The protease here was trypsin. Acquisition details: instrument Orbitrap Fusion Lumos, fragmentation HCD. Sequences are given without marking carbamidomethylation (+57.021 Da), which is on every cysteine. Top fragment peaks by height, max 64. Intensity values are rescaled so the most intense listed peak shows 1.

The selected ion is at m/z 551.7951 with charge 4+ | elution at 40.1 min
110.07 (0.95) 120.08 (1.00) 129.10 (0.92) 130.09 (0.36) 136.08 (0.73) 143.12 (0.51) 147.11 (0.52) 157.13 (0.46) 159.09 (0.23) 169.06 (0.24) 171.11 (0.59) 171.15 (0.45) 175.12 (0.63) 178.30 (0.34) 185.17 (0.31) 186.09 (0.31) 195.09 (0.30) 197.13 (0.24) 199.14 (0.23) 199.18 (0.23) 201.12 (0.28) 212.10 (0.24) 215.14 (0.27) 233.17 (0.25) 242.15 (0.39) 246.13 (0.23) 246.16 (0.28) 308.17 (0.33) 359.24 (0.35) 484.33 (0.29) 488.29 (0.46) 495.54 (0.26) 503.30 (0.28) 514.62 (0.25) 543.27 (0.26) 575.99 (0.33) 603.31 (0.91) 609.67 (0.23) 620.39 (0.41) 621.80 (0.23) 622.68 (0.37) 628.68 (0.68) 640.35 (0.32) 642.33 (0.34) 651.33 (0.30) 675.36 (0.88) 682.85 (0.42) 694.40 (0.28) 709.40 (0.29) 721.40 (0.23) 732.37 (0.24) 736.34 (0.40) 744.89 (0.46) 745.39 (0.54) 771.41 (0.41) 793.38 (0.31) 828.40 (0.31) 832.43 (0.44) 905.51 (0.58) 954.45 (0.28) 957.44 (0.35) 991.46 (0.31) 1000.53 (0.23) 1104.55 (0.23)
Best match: KHAIVAITEHICDIDELAR 99%
Formula: C95H158N28O30S; Monoisotopic mass: 2203.1419 Da; Mass error: +4.2 ppm; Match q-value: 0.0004; Neutral mass: 2203.151 Da
Interpreted peaks:
110.07 (0.95)[imm(H)] 120.08 (1.00)[none] 129.10 (0.92)[none] 130.09 (0.36)[none] 136.08 (0.73)[none] 143.12 (0.51)[none] 147.11 (0.52)[none] 157.13 (0.46)[none] 159.09 (0.23)[none] 169.06 (0.24)[none] 171.11 (0.59)[none] 171.15 (0.45)[none] 175.12 (0.63)[y1] 178.30 (0.34)[none] 185.17 (0.31)[none] 186.09 (0.31)[none] 195.09 (0.30)[none] 197.13 (0.24)[none] 199.14 (0.23)[none] 199.18 (0.23)[none] 201.12 (0.28)[none] 212.10 (0.24)[none] 215.14 (0.27)[none] 233.17 (0.25)[none] 242.15 (0.39)[none] 246.13 (0.23)[none] 246.16 (0.28)[y2] 308.17 (0.33)[none] 359.24 (0.35)[y3] 484.33 (0.29)[none] 488.29 (0.46)[y4] 495.54 (0.26)[none] 503.30 (0.28)[none] 514.62 (0.25)[none] 543.27 (0.26)[none] 575.99 (0.33)[none] 603.31 (0.91)[y5] 609.67 (0.23)[none] 620.39 (0.41)[b6] 621.80 (0.23)[none] 622.68 (0.37)[none] 628.68 (0.68)[none] 640.35 (0.32)[none] 642.33 (0.34)[none] 651.33 (0.30)[none] 675.36 (0.88)[none] 682.85 (0.42)[none] 694.40 (0.28)[none] 709.40 (0.29)[none] 721.40 (0.23)[none] 732.37 (0.24)[none] 736.34 (0.40)[y12^2] 744.89 (0.46)[b13^2] 745.39 (0.54)[b13^2 iso1] 771.41 (0.41)[none] 793.38 (0.31)[none] 828.40 (0.31)[y14^2] 832.43 (0.44)[none] 905.51 (0.58)[none] 954.45 (0.28)[none] 957.44 (0.35)[none] 991.46 (0.31)[y8] 1000.53 (0.23)[none] 1104.55 (0.23)[y9]